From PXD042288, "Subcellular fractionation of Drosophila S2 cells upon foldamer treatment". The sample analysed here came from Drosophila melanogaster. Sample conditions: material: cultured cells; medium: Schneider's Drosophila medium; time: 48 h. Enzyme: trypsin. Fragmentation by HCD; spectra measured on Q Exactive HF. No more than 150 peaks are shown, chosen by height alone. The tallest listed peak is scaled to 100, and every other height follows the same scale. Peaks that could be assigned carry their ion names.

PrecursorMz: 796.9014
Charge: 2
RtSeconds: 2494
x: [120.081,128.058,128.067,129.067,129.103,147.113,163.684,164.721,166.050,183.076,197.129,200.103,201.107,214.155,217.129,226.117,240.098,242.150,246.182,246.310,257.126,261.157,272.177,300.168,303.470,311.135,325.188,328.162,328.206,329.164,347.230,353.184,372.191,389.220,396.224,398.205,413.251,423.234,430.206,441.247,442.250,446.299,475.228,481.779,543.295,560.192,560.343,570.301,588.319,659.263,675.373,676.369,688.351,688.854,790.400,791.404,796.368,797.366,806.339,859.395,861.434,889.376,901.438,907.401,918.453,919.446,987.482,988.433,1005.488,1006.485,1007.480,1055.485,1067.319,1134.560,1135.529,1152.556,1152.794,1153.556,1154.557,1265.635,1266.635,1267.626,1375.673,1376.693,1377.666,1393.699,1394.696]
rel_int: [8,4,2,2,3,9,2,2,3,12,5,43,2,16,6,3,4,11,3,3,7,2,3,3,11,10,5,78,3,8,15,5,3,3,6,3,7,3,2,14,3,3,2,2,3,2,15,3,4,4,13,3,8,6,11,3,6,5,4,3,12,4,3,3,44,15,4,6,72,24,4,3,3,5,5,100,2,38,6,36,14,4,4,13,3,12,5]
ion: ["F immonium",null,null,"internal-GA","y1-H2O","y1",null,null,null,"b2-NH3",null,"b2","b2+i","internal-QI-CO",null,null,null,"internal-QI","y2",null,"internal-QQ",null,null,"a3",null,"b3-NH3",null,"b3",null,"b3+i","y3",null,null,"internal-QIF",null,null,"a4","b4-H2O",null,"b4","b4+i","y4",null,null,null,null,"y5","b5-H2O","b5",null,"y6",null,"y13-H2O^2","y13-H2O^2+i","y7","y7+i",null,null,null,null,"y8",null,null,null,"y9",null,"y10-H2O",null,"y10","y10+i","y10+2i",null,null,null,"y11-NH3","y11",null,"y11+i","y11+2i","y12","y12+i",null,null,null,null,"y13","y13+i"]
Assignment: AQQIFSGADDNVTVK
Reliability: 99%
Alternatives: none
PTMs: none
Chemical formula: C68H109N19O25
Calculated monoisotopic mass: 1591.7842 Da
Precursor error: +2.5 ppm
Intensity explained: 80%
Residues whose order the peaks leave open: A1-Q2